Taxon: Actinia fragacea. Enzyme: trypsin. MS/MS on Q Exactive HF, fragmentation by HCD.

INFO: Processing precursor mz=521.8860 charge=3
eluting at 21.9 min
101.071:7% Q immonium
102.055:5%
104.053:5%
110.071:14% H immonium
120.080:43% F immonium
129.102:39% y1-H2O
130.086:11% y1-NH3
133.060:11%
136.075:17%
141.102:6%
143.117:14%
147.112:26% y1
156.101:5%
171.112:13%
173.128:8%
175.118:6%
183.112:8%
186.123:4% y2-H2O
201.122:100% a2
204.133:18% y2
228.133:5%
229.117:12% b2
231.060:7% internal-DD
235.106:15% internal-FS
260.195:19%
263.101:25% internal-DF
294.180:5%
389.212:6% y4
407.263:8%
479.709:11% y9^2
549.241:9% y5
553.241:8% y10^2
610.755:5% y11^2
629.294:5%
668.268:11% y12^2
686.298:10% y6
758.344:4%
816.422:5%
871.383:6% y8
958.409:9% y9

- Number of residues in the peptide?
  14 residues long.

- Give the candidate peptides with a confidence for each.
  1. DLDDFSGQHC(+57.02)GQGK [99%]

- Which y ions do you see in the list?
  y1, y2, y4, y5, y6, y8, y9, y10, y11 and y12.

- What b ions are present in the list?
  b2.

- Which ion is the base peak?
  Peak at m/z 201.122, assigned a2: the first 2 residues (DL), charge 1+, minus CO.

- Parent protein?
  Acidic mammalian chitinase-like (LOC116305530, A0A6P8IZG9, Actinia tenebrosa), residues 370 to 383 (other genes whose proteins hold it: 1).